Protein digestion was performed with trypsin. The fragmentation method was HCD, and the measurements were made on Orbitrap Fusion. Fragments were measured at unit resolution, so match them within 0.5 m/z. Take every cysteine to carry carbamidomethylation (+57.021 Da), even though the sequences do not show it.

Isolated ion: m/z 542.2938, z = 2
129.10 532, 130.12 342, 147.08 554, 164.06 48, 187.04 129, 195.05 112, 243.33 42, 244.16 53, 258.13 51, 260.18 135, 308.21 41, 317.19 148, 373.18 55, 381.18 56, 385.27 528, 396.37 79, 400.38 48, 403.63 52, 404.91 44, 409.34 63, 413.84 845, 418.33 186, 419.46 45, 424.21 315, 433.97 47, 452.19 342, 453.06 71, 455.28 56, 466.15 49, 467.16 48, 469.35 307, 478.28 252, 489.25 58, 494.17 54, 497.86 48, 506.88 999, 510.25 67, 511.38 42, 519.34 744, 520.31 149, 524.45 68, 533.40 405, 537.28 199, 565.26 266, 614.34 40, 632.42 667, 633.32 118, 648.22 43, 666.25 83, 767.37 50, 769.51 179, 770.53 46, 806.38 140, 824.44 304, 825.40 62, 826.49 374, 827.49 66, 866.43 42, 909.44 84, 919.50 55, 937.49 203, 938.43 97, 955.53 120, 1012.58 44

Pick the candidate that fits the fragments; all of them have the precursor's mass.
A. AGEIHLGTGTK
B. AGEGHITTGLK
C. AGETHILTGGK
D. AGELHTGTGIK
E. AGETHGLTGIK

It is B, AGEGHITTGLK. The matched b and y ions number 12 for A, 23 for B, 11 for C, 17 for D and 17 for E.

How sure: almost certain, 99%
Fragment matches: 506.88 (y10^2+); 413.84 (y8^2+); 519.34 (y5); 632.42 (y6); 147.08 (y1); 129.10 (b2); 385.27 (y7^2+); 533.40 (p-H2O^2+); 826.49 (y8); 452.19 (b5); 469.35 (b10^2+ or y9-H2O^2+); 824.44 (b9); 565.26 (b6); 478.28 (y9^2+); 937.49 (b10); 537.28 (a6); 418.33 (y4); 769.51 (y7); 520.31 (y5 13C); 317.19 (y3); 806.38 (b9-H2O); 260.18 (y2); 955.53 (y9); 633.32 (y6 13C); 938.43 (b10 13C); 666.25 (b7); 453.06 (b5 13C); 827.49 (y8 13C); 825.40 (b9 13C); 919.50 (b10-H2O); 258.13 (b3); 767.37 (b8); 770.53 (y7 13C); 419.46 (y4 13C); 1012.58 (y10); 614.34 (y6-H2O)